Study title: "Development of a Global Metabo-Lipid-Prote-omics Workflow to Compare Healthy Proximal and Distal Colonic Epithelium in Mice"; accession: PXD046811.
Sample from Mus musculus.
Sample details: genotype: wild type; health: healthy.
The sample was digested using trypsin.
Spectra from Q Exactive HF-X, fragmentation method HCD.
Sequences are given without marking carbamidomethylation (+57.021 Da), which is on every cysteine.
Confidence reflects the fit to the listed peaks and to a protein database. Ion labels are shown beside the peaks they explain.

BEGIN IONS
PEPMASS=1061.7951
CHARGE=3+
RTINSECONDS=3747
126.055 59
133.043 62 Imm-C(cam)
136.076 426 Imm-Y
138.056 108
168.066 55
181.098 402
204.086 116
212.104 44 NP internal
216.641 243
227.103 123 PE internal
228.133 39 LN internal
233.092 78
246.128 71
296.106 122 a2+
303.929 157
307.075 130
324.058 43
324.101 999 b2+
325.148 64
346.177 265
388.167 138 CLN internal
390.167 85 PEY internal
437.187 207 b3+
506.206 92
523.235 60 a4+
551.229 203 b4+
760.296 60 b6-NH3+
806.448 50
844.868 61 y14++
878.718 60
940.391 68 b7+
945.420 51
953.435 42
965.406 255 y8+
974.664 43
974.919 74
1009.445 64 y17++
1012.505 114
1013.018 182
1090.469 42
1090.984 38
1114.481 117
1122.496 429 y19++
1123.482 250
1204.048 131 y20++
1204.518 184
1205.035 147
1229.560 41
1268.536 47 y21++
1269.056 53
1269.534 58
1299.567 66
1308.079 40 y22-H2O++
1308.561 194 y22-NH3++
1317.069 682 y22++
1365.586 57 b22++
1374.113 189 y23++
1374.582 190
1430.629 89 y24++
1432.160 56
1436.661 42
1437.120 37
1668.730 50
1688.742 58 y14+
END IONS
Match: YCLNPEYPELSEPTHNHHPHNYYNSA
Reliability: 0.90
Runners-up: none in contention
Modified residues: only the fixed ones; Elemental formula: C141H191N39O45S; Mass error: +1.8 ppm; Intensity explained: 56%; Protein match: Calponin-1 (Cnn1, Q08091); Taxon: Mus musculus; Order not shown by the fragments: Y1-C2, P8-E9, L10-E12, P13-H18, P19-Y22, Y23-A26